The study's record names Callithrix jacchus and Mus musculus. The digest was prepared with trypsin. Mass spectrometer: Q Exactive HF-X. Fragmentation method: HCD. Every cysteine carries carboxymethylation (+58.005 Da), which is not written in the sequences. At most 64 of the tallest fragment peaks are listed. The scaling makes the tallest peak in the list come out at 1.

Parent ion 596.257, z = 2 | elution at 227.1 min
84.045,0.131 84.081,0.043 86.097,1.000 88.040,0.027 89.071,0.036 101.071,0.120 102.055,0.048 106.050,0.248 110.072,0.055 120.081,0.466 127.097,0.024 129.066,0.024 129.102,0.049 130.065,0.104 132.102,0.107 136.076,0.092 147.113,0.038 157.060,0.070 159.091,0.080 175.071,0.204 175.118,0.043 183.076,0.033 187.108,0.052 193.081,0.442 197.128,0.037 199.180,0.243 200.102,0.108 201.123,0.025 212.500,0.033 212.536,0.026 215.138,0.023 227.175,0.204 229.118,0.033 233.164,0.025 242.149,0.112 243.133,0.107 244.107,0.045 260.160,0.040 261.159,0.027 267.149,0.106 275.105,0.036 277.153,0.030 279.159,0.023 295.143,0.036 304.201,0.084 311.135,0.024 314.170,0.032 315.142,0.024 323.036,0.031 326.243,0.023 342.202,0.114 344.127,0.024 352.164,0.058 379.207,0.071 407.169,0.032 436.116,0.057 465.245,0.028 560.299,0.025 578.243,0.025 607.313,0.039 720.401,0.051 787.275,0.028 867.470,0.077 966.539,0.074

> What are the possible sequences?
FFGLCCLVSS
Match confidence: 98%

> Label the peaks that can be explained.
imm. L/I (86.097), imm. F (120.081), y2 (193.081), y1 (106.050), y2-H2O (175.071), a2 (267.149), b3 (352.164), LCC internal (436.116), VS internal (187.108), LC internal (275.105), b2 (295.143), CC internal (323.036), b4 (465.245), b6 (787.275), y1-H2O (88.040)
Another precursor seems to contribute: LLVFLLDGFR, charge 2, m/z 596.86; its peaks: y1 (175.118), b2 (227.175), b3 (326.243), y3 (379.207), y6 (720.401), y7 (867.470), y8 (966.539)